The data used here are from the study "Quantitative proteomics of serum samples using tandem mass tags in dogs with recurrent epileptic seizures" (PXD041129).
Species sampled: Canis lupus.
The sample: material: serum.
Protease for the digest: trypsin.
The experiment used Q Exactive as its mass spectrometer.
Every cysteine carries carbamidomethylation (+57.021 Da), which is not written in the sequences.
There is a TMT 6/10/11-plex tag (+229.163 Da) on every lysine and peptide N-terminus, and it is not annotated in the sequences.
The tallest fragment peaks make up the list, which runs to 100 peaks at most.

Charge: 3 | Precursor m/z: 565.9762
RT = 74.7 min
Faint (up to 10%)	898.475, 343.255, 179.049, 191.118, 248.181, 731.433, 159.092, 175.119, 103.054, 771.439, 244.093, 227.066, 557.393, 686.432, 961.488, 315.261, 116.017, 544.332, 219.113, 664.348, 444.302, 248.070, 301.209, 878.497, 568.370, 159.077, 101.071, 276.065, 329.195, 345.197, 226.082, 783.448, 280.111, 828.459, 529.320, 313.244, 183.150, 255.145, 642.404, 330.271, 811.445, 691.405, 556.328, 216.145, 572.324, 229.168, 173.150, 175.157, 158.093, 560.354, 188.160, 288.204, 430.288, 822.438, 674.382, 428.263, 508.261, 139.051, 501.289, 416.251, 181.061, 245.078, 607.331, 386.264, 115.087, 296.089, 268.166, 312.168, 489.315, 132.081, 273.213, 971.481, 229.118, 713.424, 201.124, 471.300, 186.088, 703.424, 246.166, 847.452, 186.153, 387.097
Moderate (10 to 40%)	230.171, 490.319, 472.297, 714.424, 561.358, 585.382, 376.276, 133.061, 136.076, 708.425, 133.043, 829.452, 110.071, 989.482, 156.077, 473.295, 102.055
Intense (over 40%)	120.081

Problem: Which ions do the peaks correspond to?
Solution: 376.276 y_1 +K, 490.319 y_2 +N, 561.358 y_3 +A, 708.425 y_4 +F, 343.255 b_1 +L, 472.297 b_2 +E, 585.382 b_3 +I, 714.424 b_4 +E, 473.295 y_2-NH3, 544.332 y_3-NH3, 691.405 y_4-NH3, 811.445 b_5-NH3, 971.481 b_6-NH3, 315.261 a_1, 444.302 a_2, 686.432 a_4, 158.093 int. AN-CO, 186.088 int. AN, 191.118 int. FA-CO, 219.113 int. FA, 226.082 int. EN-H2O, 244.093 int. EN, 102.055 imm(E), 120.081 imm(F), 133.043 imm(C(cam)), 230.171 whole tag

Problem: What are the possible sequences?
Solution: LEIENCFANK - confident, 99%